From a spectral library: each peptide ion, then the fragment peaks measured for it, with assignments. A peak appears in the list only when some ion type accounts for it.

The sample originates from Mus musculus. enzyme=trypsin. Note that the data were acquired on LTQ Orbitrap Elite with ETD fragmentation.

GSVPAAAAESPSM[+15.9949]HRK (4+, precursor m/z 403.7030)
131.09; 12 [z1+] / 162.09; 7 [c2+] / 212.63; 28 [z3++] / 286.15; 72 [z4++] / 287.19; 100 [z2+]
303.21; 7 [y2+] / 329.66; 33 [z5++] / 358.21; 10 [c4+] / 421.71; 88 [z7++] / 425.26; 12 [z3+H+]
429.25; 10 [c5+] / 484.58; 6 [z14+++] / 486.23; 55 [z8++] / 500.28; 28 [c6+] / 513.59; 95 [z15+++]
557.26; 31 [z10++] / 571.32; 25 [c7+] / 592.78; 17 [z11++] / 628.30; 10 [z12++] / 642.36; 40 [c8+]
663.81; 98 [c14++] / 726.37; 15 [z14++] / 741.86; 39 [c15++] / 769.87; 9 [z15++] / 771.40; 97 [c9+]
842.40; 9 [z7+] / 843.41; 27 [z7+H+] / 955.48; 17 [c11+] / 972.46; 17 [z8+H+] / 1042.51; 50 [c12+]
1114.52; 10 [z10+H+] / 1189.54; 19 [c13+] / 1326.60; 10 [c14+]
Chance of being right: 99%

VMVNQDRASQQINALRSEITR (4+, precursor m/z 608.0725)
159.10; 90 [z1+] / 175.12; 9 [y1+] / 260.15; 44 [z2+] / 373.23; 18 [z3+] / 502.27; 97 [z4+]
589.31; 91 [c5+] / 642.86; 37 [z11++] / 694.36; 13 [c12++] / 704.34; 17 [c6+] / 706.89; 42 [z12++]
745.41; 9 [z6+] / 750.41; 37 [z13++] / 772.07; 27 [z20+++] / 772.40; 61 [z20+++ iso1] / 785.92; 16 [z14++]
786.42; 18 [z14++ iso1] / 843.43; 12 [c15++] / 860.44; 19 [c7+] / 863.97; 18 [z15++] / 921.49; 81 [c16++]
921.99; 100 [c16++ iso1] / 931.47; 39 [c8+] / 965.01; 78 [c17++] / 1018.51; 47 [c9+] / 1029.53; 15 [c18++]
1086.07; 27 [c19++] / 1086.57; 45 [c19++ iso1] / 1136.60; 80 [c20++] / 1146.57; 39 [c10+] / 1285.73; 18 [z11+H+]
1413.78; 16 [z12+H+] / 1500.81; 17 [z13+H+] / 1842.98; 19 [z16+H+]
Chance of being right: 99%